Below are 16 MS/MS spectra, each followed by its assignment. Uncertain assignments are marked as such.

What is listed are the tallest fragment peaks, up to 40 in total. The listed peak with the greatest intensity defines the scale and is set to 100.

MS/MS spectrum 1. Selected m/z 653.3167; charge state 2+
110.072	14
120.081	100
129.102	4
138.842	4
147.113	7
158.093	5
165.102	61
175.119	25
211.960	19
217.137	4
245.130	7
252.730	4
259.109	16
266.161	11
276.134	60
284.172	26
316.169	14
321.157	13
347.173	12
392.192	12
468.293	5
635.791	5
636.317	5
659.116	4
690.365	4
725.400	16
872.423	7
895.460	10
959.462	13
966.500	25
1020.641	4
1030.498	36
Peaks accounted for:
* 147.113 = y1
* 284.172 = y2
* 468.293 = y4
* 725.400 = y7
* 872.423 = y8
* 959.462 = y9
* 1030.498 = y10
* 276.134 = b2
* 347.173 = b3
* 129.102 = y1-H2O
* 266.161 = y2-H2O
* 895.460 = y9-CH4SO
* 966.500 = y10-CH4SO
* 259.109 = b2-NH3
* 110.072 = H immonium
* 120.081 = F immonium
Putative peptide: FQASM[Oxidation]GAEAIHK - 99%
Calculated monoisotopic mass: 1304.6183 Da

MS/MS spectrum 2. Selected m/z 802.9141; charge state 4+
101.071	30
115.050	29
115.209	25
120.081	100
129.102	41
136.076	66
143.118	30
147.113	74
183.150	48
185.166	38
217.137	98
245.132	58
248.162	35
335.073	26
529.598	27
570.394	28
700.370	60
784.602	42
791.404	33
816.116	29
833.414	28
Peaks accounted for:
* 147.113 = y1
* 248.162 = y2
* 700.370 = y6
* 245.132 = b2
* 791.404 = b7
* 129.102 = y1-H2O
* 217.137 = a2
* 115.050 = int(GG)
* 101.071 = Q immonium
* 120.081 = F immonium
* 136.076 = Y immonium
Putative peptide: MIAQYAIGGQEGLLVLGTDHAAEAVTGFFTK - 60%

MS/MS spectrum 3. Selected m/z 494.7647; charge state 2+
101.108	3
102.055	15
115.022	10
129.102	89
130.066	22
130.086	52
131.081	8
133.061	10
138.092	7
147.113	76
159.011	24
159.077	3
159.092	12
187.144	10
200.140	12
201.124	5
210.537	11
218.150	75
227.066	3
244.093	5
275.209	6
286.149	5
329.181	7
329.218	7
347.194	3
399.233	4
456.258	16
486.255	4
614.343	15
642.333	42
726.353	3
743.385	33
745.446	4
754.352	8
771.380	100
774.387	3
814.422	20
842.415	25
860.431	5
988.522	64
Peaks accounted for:
* 147.113 = y1
* 218.150 = y2
* 347.194 = y3
* 286.149 = b2
* 399.233 = b3
* 456.258 = b4
* 642.333 = b5
* 771.380 = b6
* 842.415 = b7
* 129.102 = y1-H2O
* 130.086 = y1-NH3
* 200.140 = y2-H2O
* 201.124 = y2-NH3
* 329.181 = y3-H2O
* 754.352 = b6-NH3
* 614.343 = a5
* 743.385 = a6
* 814.422 = a7
* 486.255 = prec-NH3++
* 988.522 = prec
* 101.108 = K immonium
* 102.055 = E immonium
* 159.092 = W immonium
Putative peptide: RELGWEAK - 99%
Calculated monoisotopic mass: 987.5138 Da

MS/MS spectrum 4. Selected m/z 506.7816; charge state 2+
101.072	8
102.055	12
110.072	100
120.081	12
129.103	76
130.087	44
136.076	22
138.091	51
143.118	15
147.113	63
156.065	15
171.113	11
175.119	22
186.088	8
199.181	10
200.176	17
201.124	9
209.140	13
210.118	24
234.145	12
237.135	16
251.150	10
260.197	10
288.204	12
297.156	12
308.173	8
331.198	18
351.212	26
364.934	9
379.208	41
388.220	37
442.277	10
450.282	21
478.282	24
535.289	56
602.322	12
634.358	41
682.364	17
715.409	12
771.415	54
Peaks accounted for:
* 147.113 = y1
* 234.145 = y2
* 331.198 = y3
* 388.220 = y4
* 535.289 = y5
* 634.358 = y6
* 771.415 = y7
* 379.208 = b4
* 478.282 = b5
* 682.364 = b7
* 129.103 = y1-H2O
* 130.087 = y1-NH3
* 101.072 = a2
* 351.212 = a4
* 450.282 = a5
* 143.118 = int(GL-CO)
* 171.113 = int(GL)
* 209.140 = int(HV-CO)
* 237.135 = int(HV)
* 251.150 = int(LH)
* 308.173 = int(GLH)
* 110.072 = H immonium
* 120.081 = F immonium
Putative peptide: AGLHVFGPSK - 99%
Calculated monoisotopic mass: 1011.5502 Da

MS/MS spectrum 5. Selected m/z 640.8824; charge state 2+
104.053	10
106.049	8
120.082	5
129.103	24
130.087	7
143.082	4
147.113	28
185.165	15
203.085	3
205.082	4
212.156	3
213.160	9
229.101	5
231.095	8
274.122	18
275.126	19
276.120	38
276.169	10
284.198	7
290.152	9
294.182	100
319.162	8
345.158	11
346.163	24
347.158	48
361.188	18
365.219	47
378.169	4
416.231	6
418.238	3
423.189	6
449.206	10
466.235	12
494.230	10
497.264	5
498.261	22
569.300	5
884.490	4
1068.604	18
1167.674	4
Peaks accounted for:
* 147.113 = y1
* 884.490 = y7
* 1068.604 = y9
* 1167.674 = y10
* 213.160 = b2
* 284.198 = b3
* 129.103 = y1-H2O
* 130.087 = y1-NH3
* 185.165 = a2
Putative peptide: IVALTHEELKK - 99%
Calculated monoisotopic mass: 1279.7500 Da

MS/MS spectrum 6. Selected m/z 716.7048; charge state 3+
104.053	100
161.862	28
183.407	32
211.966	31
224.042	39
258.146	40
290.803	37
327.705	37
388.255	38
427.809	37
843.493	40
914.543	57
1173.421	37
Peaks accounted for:
* 388.255 = y3
* 843.493 = y7
* 914.543 = y8
* 258.146 = y2-NH3
* 104.053 = M immonium
Putative peptide: IFQENAEIGTMAVQEVIQK - 60%

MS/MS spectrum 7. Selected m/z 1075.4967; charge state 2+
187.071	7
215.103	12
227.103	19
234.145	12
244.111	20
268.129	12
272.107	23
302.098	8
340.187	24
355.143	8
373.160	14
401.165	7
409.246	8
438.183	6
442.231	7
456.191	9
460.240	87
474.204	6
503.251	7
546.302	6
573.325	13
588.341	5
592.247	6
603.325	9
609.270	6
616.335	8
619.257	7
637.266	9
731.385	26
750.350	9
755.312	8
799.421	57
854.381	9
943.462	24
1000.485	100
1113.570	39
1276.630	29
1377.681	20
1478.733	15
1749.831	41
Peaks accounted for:
* 409.246 = y3
* 546.302 = y4
* 603.325 = y5
* 731.385 = y7
* 943.462 = y9
* 1000.485 = y10
* 1113.570 = y11
* 1276.630 = y12
* 1377.681 = y13
* 1478.733 = y14
* 1749.831 = y16
* 215.103 = b2
* 401.165 = b4
* 755.312 = b7-H2O
* 187.071 = int(GE)
* 227.103 = int(EP)
* 244.111 = int(PC[+71.0371]-CO)
* 272.107 = int(PC[+71.0371])
* 302.098 = int(DGE)
* 474.204 = int(PC[+71.0371]TT)
* 637.266 = int(PC[+71.0371]TTY)
* 750.350 = int(PC[+71.0371]TTYI)
Putative peptide: VDGEPC[+71.0371]TTYIGPDGAGHYVK - 90%

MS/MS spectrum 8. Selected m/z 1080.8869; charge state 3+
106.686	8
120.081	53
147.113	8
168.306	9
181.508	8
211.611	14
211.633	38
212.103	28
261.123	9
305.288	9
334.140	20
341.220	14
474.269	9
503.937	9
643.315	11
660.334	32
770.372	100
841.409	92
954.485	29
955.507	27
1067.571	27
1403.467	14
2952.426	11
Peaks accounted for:
* 147.113 = y1
* 770.372 = y6
* 841.409 = y7
* 954.485 = y8
* 1067.571 = y9
* 334.140 = b3
* 660.334 = b6
* 643.315 = b6-NH3
* 212.103 = int(PN)
* 261.123 = int(PY)
* 341.220 = int(NLL)
* 474.269 = int(FLNV)
* 120.081 = F immonium
Putative peptide: ADFLNVISEAFSEQPNLANLLIAPYFTDK - 90%
Calculated monoisotopic mass: 3239.6390 Da

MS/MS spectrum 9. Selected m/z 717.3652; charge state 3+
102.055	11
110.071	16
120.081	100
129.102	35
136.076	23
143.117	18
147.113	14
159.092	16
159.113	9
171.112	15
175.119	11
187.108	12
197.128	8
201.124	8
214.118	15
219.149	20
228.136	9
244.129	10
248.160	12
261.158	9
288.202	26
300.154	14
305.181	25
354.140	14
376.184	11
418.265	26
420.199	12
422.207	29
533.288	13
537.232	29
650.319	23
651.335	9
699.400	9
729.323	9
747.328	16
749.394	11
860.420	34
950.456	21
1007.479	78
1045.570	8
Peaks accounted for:
* 147.113 = y1
* 248.160 = y2
* 422.207 = y3
* 537.232 = y4
* 650.319 = y5
* 749.394 = y6
* 950.456 = y9
* 1007.479 = y10
* 747.328 = b6
* 860.420 = b7
* 129.102 = y1-H2O
* 354.140 = b3-H2O
* 729.323 = b6-H2O
* 102.055 = a1
* 143.117 = int(AV-CO)
* 159.113 = int(SV-CO)
* 171.112 = int(AV)
* 187.108 = int(SV)
* 214.118 = int(VGG)
* 228.136 = int(NI)
* 244.129 = int(GSV)
* 261.158 = int(FL)
* 376.184 = int(IDF)
* 120.081 = F immonium
Putative peptide: EQNIDFLLAVGGGSVIDC[+71.0371]TK - 90%

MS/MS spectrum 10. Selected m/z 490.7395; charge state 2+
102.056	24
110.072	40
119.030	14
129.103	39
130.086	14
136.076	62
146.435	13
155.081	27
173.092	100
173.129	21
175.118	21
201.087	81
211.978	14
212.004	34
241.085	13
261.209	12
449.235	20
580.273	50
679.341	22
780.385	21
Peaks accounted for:
* 449.235 = y4
* 580.273 = y5
* 679.341 = y6
* 780.385 = y7
* 201.087 = b2
* 129.103 = y1-H2O
* 130.086 = y1-NH3
* 173.092 = a2
* 102.056 = E immonium
Putative peptide: AETVMSQSK - 99%
Calculated monoisotopic mass: 979.4644 Da

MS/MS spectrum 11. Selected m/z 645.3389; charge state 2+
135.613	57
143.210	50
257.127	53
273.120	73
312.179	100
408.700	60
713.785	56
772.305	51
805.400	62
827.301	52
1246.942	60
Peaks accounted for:
* 312.179 = y2
* 805.400 = y7
* 273.120 = b3
Putative peptide: SANVIAAHVDHR - 90%
Calculated monoisotopic mass: 1288.6636 Da

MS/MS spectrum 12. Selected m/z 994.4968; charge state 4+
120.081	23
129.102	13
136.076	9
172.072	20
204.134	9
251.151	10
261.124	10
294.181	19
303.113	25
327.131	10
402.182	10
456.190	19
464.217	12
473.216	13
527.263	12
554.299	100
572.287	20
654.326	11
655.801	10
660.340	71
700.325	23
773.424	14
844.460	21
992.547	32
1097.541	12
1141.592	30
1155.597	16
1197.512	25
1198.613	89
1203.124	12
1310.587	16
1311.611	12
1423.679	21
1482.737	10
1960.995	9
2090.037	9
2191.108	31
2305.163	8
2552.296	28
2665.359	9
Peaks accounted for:
* 294.181 = y2
* 554.299 = y4
* 992.547 = y8
* 1155.597 = y9
* 1960.995 = y16
* 2090.037 = y17
* 2191.108 = y18
* 1203.124 = y20++
* 2552.296 = y21
* 2665.359 = y22
* 251.151 = b2
* 700.325 = b6
* 1197.512 = b12
* 1310.587 = b13
* 655.801 = b13++
* 1423.679 = b14
* 129.102 = y1-H2O
* 172.072 = int(GN)
* 261.124 = int(YP)
* 303.113 = int(GNM)
* 327.131 = int(PND)
* 120.081 = F immonium
* 136.076 = Y immonium
Putative peptide: LHFGNMPNDGGGLLFTITEYTDAINKYPELVPYFK - 90%
Calculated monoisotopic mass: 3973.9601 Da

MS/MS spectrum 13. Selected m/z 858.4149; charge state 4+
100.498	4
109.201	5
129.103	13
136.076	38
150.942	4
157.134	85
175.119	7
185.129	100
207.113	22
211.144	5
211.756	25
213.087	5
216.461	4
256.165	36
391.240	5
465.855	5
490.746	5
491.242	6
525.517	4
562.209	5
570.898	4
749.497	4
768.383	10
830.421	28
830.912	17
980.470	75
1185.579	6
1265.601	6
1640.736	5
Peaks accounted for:
* 175.119 = y1
* 768.383 = y6
* 980.470 = y8
* 490.746 = y8++
* 1265.601 = y11
* 1640.736 = y14
* 1185.579 = y20++
* 185.129 = b2
* 256.165 = b3
* 157.134 = a2
* 211.144 = int(IP)
* 213.087 = int(PD)
* 136.076 = Y immonium
Putative peptide: ALAYGEQTNIPHHMVKPYDGEVPDYTESLR - 90%
Calculated monoisotopic mass: 3429.6300 Da

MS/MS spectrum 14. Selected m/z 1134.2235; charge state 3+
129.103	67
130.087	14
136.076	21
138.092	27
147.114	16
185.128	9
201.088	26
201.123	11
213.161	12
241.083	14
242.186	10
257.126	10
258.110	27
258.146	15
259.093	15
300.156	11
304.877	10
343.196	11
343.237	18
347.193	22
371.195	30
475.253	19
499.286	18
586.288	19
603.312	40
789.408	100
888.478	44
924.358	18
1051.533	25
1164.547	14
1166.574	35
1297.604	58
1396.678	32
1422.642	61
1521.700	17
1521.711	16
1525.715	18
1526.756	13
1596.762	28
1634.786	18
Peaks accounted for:
* 147.114 = y1
* 347.193 = y3
* 475.253 = y4
* 603.312 = y5
* 789.408 = y7
* 888.478 = y8
* 1051.533 = y9
* 1166.574 = y10
* 1297.604 = y11
* 1396.678 = y12
* 1525.715 = y13
* 1596.762 = y14
* 258.110 = b3
* 371.195 = b4
* 499.286 = b5
* 1164.547 = b10
* 1422.642 = b12
* 1521.711 = b13
* 1634.786 = b14
* 129.103 = y1-H2O
* 130.087 = y1-NH3
* 258.146 = y2-H2O
* 586.288 = y5-NH3
* 343.196 = a4
* 185.128 = int(LA)
* 201.088 = int(AE)
* 213.161 = int(VL)
* 241.083 = int(EE-H2O)
* 242.186 = int(LK)
* 257.126 = int(QQ)
* 259.093 = int(EE)
* 300.156 = int(ADL)
* 136.076 = Y immonium
Putative peptide: AADLKPFYEEEEVLGLAEVMDYVSVQQAEK - 99%
Calculated monoisotopic mass: 3399.6432 Da

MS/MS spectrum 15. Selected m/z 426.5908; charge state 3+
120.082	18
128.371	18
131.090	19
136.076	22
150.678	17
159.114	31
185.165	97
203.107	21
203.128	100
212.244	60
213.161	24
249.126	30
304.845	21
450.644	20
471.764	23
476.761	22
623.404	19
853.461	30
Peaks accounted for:
* 623.404 = y5
* 853.461 = y7
* 476.761 = y8++
* 213.161 = b2
* 185.165 = a2
Putative peptide: VLIVDDHLVVR - 90%
Calculated monoisotopic mass: 1276.7503 Da

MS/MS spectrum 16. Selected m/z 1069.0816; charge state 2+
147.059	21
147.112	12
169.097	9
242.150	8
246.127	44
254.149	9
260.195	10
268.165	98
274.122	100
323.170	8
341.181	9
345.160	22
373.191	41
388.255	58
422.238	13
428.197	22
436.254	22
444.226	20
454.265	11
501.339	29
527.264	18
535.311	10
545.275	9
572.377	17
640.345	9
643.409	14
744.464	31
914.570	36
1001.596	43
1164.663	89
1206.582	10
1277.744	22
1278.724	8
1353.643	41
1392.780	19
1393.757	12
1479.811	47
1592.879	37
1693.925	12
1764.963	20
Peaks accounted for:
* 147.112 = y1
* 260.195 = y2
* 388.255 = y4
* 501.339 = y5
* 572.377 = y6
* 643.409 = y7
* 744.464 = y8
* 914.570 = y10
* 1001.596 = y11
* 1164.663 = y12
* 1277.744 = y13
* 1392.780 = y14
* 1479.811 = y15
* 1592.879 = y16
* 1693.925 = y17
* 1764.963 = y18
* 274.122 = b2
* 373.191 = b3
* 444.226 = b4
* 545.275 = b5
* 527.264 = b5-H2O
* 640.345 = b6-H2O
* 246.127 = a2
* 242.150 = int(AIG)
* 345.160 = int(C[+71.0371]VA)
Putative peptide: VC[+71.0371]VATLSDIYSGITAAIGALK - 90%

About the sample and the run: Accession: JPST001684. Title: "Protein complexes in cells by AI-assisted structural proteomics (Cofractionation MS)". Sample species: Bacillus subtilis subsp. subtilis str. 168. Digestion of the proteins employed trypsin. MS/MS acquired on Q Exactive.